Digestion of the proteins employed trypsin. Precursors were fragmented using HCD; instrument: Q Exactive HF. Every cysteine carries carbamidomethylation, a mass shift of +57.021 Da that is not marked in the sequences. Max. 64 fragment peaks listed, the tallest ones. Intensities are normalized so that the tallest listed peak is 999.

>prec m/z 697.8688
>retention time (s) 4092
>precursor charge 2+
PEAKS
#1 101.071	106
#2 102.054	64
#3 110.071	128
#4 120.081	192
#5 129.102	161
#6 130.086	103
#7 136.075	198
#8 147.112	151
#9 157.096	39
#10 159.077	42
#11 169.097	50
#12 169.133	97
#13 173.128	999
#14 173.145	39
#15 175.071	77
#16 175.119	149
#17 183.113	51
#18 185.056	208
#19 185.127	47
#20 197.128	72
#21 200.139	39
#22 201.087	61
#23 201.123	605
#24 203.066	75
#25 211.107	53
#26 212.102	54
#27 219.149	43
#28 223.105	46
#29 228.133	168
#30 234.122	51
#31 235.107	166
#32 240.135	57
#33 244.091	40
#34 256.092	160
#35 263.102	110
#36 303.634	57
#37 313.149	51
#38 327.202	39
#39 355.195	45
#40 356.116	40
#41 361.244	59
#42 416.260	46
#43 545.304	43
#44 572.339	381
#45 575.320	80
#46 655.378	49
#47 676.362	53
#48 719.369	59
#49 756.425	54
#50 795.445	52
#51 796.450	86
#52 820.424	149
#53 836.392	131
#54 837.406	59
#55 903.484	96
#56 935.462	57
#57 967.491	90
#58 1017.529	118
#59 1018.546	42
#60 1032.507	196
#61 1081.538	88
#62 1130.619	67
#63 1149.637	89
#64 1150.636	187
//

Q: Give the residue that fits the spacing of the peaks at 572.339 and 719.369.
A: Gap: 147.030 | Match: methionine (M) with oxidation | Residue mass: 147.035

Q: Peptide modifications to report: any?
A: Yes, modified as follows: oxidation on M7.

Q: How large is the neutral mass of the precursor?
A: (m/z − 1.00728) × 2 = 1393.723 Da.

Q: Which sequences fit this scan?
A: TVINFTM[Oxidation]PNTIK
Assignment confidence: 99%

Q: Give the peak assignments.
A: {"147.112": "y1", "361.244": "y3", "572.339": "y5", "719.369": "y6", "820.424": "y7", "967.491": "y8", "1081.538": "y9", "201.123": "b2", "575.320": "b5", "676.362": "b6", "129.102": "y1-H2O", "130.086": "y1-NH3", "655.378": "y6-CH4SO", "756.425": "y7-CH4SO", "1017.529": "y9-CH4SO", "1130.619": "y10-CH4SO", "183.113": "b2-H2O", "173.128": "a2", "200.139": "IN-CO internal", "212.102": "PN internal", "228.133": "IN internal", "313.149": "PNT internal", "327.202": "VIN internal", "120.081": "imm. F"}

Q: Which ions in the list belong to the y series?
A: y1, y3, y5, y6, y7, y8 and y9.

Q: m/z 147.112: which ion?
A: The signal at m/z 147.112 corresponds to y1, namely the last residue (K), charge 1+.